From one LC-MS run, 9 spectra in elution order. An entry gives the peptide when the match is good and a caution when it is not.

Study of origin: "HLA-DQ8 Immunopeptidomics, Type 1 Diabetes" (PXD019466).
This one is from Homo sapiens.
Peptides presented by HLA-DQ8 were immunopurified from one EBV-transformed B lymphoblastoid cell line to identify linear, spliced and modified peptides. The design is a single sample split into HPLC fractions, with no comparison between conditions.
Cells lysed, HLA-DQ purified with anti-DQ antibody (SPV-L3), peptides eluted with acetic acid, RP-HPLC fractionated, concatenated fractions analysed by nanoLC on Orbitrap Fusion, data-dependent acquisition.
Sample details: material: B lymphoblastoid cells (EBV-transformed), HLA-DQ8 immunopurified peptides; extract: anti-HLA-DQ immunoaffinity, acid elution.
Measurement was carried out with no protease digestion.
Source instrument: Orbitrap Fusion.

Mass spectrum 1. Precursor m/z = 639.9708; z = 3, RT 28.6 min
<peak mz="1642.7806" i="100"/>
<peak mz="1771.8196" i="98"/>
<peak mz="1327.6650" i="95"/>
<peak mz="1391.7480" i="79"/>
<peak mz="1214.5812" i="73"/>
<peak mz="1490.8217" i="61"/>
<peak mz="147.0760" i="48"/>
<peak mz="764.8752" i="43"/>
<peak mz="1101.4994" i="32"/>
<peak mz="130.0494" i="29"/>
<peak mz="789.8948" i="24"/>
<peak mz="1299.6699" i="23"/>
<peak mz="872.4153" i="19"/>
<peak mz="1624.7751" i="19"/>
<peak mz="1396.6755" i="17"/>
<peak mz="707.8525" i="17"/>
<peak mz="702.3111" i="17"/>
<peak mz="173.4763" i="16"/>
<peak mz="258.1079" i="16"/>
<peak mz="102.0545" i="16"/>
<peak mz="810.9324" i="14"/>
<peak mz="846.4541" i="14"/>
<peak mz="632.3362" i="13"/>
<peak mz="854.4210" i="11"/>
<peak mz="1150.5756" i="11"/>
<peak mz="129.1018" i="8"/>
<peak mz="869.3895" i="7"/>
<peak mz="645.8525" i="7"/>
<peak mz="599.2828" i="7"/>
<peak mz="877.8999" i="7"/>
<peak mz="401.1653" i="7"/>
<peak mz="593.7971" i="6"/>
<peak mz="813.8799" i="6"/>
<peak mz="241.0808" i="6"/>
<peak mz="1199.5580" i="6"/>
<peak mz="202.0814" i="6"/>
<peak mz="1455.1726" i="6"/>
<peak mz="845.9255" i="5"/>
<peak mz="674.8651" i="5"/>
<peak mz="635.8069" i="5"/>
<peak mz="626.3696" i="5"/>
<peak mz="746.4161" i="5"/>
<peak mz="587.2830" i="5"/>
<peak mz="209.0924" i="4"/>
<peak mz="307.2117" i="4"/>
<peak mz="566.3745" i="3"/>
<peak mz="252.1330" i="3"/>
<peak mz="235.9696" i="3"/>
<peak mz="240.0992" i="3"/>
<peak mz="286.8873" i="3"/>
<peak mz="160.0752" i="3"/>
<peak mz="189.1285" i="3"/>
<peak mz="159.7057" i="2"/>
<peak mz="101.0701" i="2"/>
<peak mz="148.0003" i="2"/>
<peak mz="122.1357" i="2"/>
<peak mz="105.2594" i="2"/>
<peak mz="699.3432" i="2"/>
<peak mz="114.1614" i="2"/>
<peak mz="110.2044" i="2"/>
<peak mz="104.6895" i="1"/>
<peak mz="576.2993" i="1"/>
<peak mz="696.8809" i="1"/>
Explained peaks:
y1 +Q: 147.08
b5: 587.28
b6 +D: 702.31
b9 +QRD: 1101.50
b10 +L: 1214.58
b11 +I: 1327.67
b12++ +S: 707.85
b13++ +N: 764.88
b14 +N: 1642.78
b15 +E: 1771.82
y1-NH3: 130.05
y2-H2O: 258.11
y10-NH3: 1199.56
b3-H2O: 307.21
b10-CH4SO: 1150.58
b10-NH3++: 599.28
b12-H2O: 1396.68
b12-NH3++: 699.34
b14-H2O: 1624.78
b15-NH3++: 877.90
a11: 1299.67
int. SN: 202.08
Q immonium: 101.07
E immonium: 102.05
Best hit: KPVM(+15.99)DDQRDLISNNEQ
Estimated probability: 0.99
Intensity explained: 65%
Species: Homo sapiens

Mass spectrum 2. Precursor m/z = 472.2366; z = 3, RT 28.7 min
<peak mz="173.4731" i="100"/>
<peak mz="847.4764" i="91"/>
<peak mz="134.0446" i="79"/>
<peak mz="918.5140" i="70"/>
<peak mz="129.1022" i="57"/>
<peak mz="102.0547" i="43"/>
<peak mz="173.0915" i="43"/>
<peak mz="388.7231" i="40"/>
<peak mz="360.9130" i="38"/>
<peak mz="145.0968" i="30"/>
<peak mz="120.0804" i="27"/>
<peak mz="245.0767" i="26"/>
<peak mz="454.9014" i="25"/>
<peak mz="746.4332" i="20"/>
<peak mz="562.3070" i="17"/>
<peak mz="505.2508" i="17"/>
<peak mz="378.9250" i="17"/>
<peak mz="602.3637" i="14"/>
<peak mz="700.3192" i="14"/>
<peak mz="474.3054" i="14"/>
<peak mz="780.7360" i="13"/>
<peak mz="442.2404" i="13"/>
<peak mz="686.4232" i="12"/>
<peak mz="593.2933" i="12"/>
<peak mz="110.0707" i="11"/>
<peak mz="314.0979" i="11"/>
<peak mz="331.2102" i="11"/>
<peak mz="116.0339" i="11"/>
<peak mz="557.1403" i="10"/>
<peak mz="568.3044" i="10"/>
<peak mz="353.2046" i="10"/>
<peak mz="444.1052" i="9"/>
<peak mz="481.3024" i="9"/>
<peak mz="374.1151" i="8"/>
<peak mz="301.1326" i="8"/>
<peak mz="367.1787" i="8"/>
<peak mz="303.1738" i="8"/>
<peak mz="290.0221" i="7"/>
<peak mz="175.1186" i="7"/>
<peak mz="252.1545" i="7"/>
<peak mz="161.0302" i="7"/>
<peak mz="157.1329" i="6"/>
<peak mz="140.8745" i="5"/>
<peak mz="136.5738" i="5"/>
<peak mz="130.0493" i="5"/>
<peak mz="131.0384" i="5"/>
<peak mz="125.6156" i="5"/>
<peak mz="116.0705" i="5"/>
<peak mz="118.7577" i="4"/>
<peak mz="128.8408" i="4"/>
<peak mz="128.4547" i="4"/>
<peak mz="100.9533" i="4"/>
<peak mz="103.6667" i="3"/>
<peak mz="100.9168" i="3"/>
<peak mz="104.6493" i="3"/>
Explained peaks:
y1 +D: 134.04
b2 +TA: 173.09
b7++: 353.20
b8++ +A: 388.72
b9 +A: 847.48
b10 +A: 918.51
y1-H2O: 116.03
y2-H2O: 245.08
a2: 145.10
int. PGHAAA: 505.25
E immonium: 102.05
H immonium: 110.07
F immonium: 120.08
Best hit: TALKPGHAAAFSED
Estimated probability: 0.90
Intensity explained: 47%
Species: Homo sapiens

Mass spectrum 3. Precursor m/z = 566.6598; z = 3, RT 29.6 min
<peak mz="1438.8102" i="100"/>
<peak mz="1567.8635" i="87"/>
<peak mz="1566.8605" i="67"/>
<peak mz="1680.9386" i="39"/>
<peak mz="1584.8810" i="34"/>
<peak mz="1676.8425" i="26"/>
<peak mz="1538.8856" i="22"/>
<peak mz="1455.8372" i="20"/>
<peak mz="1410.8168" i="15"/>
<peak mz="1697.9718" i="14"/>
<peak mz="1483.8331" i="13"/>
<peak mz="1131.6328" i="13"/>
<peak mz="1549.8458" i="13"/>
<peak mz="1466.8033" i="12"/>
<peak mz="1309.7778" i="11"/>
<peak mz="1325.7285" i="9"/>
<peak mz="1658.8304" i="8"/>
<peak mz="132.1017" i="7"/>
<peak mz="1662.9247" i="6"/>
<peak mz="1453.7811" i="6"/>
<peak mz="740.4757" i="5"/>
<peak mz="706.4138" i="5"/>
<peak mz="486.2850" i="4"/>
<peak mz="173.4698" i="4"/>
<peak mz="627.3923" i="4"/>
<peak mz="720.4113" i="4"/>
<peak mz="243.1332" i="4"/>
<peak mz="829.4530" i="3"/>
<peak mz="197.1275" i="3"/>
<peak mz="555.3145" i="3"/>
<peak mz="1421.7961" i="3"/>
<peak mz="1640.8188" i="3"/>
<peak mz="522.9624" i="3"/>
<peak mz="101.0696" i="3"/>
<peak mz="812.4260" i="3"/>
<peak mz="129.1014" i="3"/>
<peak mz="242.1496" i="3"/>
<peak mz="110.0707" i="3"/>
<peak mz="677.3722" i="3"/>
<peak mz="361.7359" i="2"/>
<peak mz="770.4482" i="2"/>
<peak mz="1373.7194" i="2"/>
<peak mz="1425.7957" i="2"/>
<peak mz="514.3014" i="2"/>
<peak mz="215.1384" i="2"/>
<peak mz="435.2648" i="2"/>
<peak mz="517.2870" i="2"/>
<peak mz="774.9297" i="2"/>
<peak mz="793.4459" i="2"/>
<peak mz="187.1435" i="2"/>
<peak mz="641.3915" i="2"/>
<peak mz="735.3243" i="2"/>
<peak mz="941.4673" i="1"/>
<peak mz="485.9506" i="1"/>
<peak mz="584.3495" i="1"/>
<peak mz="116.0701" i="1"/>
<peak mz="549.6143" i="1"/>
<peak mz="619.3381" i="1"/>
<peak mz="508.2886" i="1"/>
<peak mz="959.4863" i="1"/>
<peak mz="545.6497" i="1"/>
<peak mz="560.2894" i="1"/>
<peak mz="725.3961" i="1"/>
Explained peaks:
y1 +L: 132.10
y8: 829.45
y13: 1483.83
y14 +T: 1584.88
b2 +IT: 215.14
b5 +QRK: 627.39
b6 +L: 740.48
b7++ +E: 435.26
b10++ +AAR: 584.35
b12 +AA: 1309.78
b13 +E: 1438.81
b14 +Q: 1566.86
y2-H2O: 242.15
y2-NH3: 243.13
y8-NH3: 812.43
y9-NH3: 941.47
y13-NH3: 1466.80
y14-NH3: 1567.86
b2-H2O: 197.13
b6-H2O++: 361.74
b13-NH3: 1421.80
b14-NH3: 1549.85
b14-H2O++: 774.93
a2: 187.14
a13: 1410.82
p: 1697.97
Q immonium: 101.07
Best hit: ITQRKLEAARAAEQL
Estimated probability: 0.99
Intensity explained: 67%
Species: Homo sapiens

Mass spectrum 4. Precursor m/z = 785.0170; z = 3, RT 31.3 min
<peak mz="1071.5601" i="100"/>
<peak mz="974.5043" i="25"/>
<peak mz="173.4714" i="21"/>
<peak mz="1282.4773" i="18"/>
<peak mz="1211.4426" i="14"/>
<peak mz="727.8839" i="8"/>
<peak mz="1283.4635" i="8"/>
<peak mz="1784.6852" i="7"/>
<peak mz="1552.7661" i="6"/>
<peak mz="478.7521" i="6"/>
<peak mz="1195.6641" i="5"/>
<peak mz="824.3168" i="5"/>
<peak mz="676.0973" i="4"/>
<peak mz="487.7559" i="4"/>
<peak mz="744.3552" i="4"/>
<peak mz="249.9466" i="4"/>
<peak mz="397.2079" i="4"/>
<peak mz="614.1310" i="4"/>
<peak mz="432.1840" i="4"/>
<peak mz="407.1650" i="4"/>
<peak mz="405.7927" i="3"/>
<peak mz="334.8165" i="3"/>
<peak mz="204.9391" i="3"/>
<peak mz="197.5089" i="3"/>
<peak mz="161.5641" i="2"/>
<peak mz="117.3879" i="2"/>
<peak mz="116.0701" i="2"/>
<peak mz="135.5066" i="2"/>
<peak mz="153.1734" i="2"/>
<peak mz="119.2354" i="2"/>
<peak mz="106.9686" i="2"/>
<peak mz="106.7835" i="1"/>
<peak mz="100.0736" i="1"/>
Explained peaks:
y1 +P: 116.07
y10: 974.50
y10++: 487.76
y11 +P: 1071.56
b9: 824.32
b12 +EEE: 1211.44
b13 +A: 1282.48
y10-H2O++: 478.75
Best hit: AEGEHGDGAEEEAPPAGPRPGPEP
Estimated probability: 0.60
Competing matches: anything else (0.40)

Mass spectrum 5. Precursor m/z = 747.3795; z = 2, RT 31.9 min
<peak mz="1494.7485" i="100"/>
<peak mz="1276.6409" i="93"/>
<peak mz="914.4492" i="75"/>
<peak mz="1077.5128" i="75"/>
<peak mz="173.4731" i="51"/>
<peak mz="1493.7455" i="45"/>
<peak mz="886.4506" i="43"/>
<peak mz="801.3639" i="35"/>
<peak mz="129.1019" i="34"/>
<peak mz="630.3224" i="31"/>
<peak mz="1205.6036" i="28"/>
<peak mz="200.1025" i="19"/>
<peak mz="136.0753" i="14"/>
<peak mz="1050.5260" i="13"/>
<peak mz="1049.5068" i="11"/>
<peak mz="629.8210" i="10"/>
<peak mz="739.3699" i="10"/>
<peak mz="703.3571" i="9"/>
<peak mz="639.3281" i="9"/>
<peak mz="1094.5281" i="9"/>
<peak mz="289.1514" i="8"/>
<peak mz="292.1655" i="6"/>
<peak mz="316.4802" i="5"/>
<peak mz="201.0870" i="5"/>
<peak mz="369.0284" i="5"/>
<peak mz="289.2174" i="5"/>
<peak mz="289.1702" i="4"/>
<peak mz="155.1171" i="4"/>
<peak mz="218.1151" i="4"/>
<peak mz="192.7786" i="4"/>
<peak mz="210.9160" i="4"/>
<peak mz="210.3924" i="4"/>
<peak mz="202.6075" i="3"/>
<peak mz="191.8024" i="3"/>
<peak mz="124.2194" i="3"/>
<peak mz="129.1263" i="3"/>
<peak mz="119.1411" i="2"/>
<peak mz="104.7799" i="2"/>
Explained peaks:
y2 +QA: 218.12
y3 +A: 289.15
b6: 801.36
b7 +I: 914.45
b8 +Y: 1077.51
b9 +K: 1205.60
b10 +A: 1276.64
y2-H2O: 200.10
y2-NH3: 201.09
b10-H2O++: 629.82
a7: 886.45
p: 1493.75
int. YK: 292.17
Y immonium: 136.08
Best hit: WDRNTQIYKAQA
Estimated probability: 0.90
Intensity explained: 58%
Species: Homo sapiens

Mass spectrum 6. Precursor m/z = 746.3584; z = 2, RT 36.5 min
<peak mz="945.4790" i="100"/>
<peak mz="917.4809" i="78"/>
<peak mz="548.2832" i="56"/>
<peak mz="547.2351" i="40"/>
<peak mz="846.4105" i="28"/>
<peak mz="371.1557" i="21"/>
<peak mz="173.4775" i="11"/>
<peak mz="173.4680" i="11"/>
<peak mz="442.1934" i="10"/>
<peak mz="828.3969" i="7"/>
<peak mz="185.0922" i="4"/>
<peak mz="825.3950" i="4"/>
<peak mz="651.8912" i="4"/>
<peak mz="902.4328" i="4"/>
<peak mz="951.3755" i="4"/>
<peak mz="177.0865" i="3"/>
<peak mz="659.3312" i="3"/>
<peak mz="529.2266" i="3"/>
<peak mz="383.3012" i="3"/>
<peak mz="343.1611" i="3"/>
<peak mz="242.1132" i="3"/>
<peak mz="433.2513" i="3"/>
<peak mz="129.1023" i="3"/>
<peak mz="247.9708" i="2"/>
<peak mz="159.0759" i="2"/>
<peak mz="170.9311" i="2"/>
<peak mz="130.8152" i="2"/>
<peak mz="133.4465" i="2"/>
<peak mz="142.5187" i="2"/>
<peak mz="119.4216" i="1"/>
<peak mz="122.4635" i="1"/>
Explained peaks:
y2 +AS: 177.09
y6: 547.24
b3 +RIY: 433.25
b4 +D: 548.28
b8: 846.41
b9 +V: 945.48
y2-H2O: 159.08
y6-H2O: 529.23
b8-H2O: 828.40
a9: 917.48
int. PS: 185.09
int. PSG: 242.11
int. PSGE: 371.16
int. PSGEA: 442.19
Best hit: RIYDPGGSVPSGEAS
Estimated probability: 0.90
Intensity explained: 85%
Species: Homo sapiens

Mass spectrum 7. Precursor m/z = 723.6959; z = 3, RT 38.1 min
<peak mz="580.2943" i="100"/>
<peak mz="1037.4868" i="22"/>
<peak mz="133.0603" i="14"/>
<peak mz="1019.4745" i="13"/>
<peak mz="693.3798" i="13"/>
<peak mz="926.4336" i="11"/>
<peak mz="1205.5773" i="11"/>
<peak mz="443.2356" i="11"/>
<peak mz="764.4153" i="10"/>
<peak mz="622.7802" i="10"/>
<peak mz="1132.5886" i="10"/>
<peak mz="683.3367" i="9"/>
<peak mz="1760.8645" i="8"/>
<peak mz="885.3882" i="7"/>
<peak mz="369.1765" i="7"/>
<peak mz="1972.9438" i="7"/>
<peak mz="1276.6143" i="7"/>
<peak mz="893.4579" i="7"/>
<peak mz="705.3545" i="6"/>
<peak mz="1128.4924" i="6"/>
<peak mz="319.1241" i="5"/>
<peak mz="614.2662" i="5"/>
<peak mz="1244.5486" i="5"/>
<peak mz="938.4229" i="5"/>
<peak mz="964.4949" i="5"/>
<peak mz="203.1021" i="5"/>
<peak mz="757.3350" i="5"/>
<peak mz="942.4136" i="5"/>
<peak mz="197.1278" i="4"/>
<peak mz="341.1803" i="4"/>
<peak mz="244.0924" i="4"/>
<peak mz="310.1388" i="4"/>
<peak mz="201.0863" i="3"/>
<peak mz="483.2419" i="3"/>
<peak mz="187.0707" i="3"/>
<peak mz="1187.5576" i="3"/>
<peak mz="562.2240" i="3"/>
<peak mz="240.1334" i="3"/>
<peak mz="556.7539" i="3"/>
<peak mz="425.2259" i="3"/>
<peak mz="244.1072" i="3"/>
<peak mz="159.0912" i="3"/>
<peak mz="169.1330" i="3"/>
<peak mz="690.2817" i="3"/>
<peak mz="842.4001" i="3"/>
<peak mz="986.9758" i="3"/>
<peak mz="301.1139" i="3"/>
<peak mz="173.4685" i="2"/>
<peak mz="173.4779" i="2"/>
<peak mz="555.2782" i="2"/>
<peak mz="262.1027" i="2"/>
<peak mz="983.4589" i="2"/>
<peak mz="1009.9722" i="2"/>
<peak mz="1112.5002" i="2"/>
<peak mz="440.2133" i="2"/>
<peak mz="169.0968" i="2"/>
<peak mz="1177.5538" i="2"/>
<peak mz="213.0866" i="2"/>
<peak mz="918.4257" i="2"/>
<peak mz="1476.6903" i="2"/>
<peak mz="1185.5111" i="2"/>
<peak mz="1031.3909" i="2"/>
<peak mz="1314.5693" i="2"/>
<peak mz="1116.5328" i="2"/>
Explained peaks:
y5: 483.24
y6 +P: 580.29
y7 +L: 693.38
y8 +A: 764.42
y9 +E: 893.46
y10 +A: 964.49
y12 +PA: 1132.59
y19: 1760.86
y21 +PD: 1972.94
y21++: 986.98
b2 +VP: 197.13
b7: 705.35
b11: 1037.49
b13 +PA: 1205.58
b14 +A: 1276.61
b16 +EA: 1476.69
b10-H2O: 918.43
b11-H2O: 1019.47
b12-H2O: 1116.53
b13-H2O: 1187.56
a2: 169.13
int. PA: 169.10
int. AE: 201.09
int. PD: 213.09
int. PAA: 240.13
int. PPD: 310.14
int. TPAA: 341.18
int. PAAE: 369.18
int. PGGGR: 425.23
int. PAAEA: 440.21
Best hit: VPPDPAQSGSTPAAEALPGGGRH
Estimated probability: 0.90
Intensity explained: 64%
Species: Homo sapiens

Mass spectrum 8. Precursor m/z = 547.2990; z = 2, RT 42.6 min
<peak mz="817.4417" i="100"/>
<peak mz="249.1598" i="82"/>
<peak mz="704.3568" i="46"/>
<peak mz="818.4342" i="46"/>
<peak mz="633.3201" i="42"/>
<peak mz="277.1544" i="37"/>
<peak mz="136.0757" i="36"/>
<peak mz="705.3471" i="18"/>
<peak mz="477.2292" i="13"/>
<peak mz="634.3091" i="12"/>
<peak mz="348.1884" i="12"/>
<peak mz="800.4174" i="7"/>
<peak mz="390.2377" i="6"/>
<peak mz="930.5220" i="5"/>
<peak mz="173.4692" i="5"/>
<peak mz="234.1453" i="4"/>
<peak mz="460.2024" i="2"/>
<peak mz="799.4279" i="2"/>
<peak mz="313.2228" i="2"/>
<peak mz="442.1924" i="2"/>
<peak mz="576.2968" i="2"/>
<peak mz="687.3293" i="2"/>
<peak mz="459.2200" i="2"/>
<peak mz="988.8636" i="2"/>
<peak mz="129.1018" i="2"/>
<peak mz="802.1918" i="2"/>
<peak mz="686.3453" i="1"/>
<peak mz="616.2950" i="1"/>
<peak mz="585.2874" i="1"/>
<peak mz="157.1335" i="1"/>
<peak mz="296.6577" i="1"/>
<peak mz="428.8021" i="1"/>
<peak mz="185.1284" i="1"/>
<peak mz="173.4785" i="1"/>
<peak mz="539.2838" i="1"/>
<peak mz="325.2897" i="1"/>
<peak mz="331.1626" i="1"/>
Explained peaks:
y4: 477.23
y7 +LGG: 704.36
y8 +L: 817.44
y9 +I: 930.52
b2 +YI: 277.15
b3 +L: 390.24
y4-H2O: 459.22
y4-NH3: 460.20
y7-H2O: 686.35
y7-NH3: 687.33
y8-H2O: 799.43
y8-NH3: 800.42
a2: 249.16
int. SDK: 331.16
Y immonium: 136.08
Best hit: YILLGGSDKQ
Estimated probability: 0.90
Competing matches: YLIQSTGPKS (0.05)
Intensity explained: 68%

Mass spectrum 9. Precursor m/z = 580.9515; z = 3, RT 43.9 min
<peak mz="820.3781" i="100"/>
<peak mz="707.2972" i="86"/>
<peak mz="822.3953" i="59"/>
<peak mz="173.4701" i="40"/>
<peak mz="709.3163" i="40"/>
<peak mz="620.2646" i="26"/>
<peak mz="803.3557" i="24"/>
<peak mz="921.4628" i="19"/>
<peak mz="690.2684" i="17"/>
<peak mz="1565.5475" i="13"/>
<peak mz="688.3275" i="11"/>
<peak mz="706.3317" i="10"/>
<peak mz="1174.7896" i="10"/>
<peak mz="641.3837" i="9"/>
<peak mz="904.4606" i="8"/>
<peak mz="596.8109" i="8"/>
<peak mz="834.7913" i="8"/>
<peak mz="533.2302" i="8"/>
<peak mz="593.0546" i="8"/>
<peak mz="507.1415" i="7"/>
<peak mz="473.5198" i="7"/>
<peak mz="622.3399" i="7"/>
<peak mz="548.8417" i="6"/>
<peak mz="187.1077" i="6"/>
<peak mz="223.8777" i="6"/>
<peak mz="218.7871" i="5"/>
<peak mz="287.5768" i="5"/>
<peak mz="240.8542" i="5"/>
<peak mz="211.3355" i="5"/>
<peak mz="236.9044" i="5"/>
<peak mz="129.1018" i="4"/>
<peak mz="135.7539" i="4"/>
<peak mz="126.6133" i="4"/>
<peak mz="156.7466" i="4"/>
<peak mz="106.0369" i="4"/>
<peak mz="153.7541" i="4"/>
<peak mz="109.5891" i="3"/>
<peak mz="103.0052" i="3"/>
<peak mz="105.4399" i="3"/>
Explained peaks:
y4: 533.23
y5 +S: 620.26
y6 +S: 707.30
y7 +I: 820.38
b7: 709.32
b8 +I: 822.40
b9 +V: 921.46
y6-NH3: 690.27
y7-NH3: 803.36
Best hit: SPSNPPEIVISSREDN
Estimated probability: 0.90
Intensity explained: 63%
Species: Homo sapiens